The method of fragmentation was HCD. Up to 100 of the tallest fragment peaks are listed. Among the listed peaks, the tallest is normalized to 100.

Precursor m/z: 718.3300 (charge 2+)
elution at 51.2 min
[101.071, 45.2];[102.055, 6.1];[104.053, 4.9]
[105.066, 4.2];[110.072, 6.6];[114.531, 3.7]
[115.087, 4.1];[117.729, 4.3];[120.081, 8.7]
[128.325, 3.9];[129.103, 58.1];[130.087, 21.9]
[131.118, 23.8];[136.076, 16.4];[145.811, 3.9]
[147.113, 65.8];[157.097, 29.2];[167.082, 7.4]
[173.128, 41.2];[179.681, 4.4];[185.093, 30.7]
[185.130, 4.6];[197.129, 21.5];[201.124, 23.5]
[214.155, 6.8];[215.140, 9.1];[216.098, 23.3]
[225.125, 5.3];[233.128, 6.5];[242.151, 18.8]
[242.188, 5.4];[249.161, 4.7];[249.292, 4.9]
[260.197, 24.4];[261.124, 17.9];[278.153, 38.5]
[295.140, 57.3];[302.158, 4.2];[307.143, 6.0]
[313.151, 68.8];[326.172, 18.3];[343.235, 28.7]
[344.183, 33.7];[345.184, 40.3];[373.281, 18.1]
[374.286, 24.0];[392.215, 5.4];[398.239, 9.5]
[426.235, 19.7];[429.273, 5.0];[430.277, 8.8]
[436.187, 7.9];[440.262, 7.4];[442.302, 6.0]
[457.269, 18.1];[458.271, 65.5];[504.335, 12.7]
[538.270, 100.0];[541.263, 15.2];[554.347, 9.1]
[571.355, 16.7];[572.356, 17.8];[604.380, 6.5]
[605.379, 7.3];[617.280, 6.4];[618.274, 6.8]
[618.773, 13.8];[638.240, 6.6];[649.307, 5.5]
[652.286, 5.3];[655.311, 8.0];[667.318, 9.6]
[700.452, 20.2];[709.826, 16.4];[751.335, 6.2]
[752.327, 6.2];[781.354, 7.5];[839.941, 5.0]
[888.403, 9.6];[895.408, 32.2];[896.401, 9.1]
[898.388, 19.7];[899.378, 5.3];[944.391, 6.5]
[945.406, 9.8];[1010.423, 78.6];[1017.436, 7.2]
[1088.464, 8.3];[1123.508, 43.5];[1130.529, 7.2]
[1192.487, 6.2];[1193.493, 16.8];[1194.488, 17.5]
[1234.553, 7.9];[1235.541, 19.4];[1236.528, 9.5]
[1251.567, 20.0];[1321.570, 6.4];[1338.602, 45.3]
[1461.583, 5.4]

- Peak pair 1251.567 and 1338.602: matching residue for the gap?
  The spacing comes out at 87.035. That corresponds to serine (S), residue mass 87.032.

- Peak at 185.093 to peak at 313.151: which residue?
  Spacing 128.058 -> glutamine (Q), residue mass 128.059.

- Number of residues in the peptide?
  Residue count: 12.

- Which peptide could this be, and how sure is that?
  PSQIDNNEPYMK (prob. 0.99)

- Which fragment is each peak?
  101.071 -> imm(Q), 102.055 -> imm(E), 104.053 -> imm(M), 129.103 -> y1-H2O, 130.087 -> y1-NH3, 136.076 -> imm(Y), 147.113 -> y1, 157.097 -> a2, 167.082 -> b2-H2O, 185.093 -> b2, 214.155 -> internal QI-CO, 216.098 -> internal SQ, 242.151 -> internal QI, 261.124 -> y2-NH3, 278.153 -> y2, 295.140 -> b3-H2O, 313.151 -> b3, 398.239 -> a4, 426.235 -> b4, 538.270 -> y4, 541.263 -> b5, 617.280 -> y10-H2O 2+, 649.307 -> y5-H2O, 655.311 -> b6, 667.318 -> y5, 751.335 -> b7-H2O, 752.327 -> b7-NH3, 781.354 -> y6, 895.408 -> y7, 898.388 -> b8, 1010.423 -> y8, 1123.508 -> y9, 1234.553 -> y10-NH3, 1251.567 -> y10, 1321.570 -> y11-NH3, 1338.602 -> y11

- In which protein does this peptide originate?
  Eukaryotic translation initiation factor 3 subunit I (EIF3I, Q13347), residues 130 to 141.

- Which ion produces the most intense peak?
  m/z 538.270: y4, the last 4 residues (PYMK), charge 1+.

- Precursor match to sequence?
  The calculated value is m/z 718.3297, and the resulting error is +0.4 ppm.